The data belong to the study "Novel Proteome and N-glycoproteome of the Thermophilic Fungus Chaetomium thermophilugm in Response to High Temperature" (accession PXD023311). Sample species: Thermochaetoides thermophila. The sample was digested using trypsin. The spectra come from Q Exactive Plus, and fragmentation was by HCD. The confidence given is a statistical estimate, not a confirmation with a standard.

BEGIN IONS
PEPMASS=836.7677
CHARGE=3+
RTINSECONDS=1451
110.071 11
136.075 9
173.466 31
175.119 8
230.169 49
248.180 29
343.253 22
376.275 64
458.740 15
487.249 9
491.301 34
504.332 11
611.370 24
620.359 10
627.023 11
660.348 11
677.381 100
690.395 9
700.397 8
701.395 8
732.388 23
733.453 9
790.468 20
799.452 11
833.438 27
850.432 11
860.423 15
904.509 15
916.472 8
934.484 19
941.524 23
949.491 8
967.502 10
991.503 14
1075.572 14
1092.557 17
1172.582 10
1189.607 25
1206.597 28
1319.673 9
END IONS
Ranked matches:
1) [+229.1629]-ITC[+57.0215]QTTGTNINGNNIWDK[+229.1629], probability 0.99
Modified residues: a TMT 6/10/11-plex tag on the N-terminus, carbamidomethylation on C3 and a TMT 6/10/11-plex tag on K18 | Calculated mass: 2507.2844 Da | Protein's organism: Chaetomium thermophilum | Measured neutral mass: 2507.281 Da
Labelled peaks:
376.275 → y1
491.301 → y2
677.381 → y3
790.468 → y4
904.509 → y5
1075.572 → y7
1189.607 → y8
343.253 → b1
732.388 → b4
833.438 → b5
934.484 → b6
991.503 → b7
1092.557 → b8
1206.597 → b9
1319.673 → b10
660.348 → y3-NH3
1172.582 → y8-NH3
916.472 → b6-H2O
230.169 → tag ion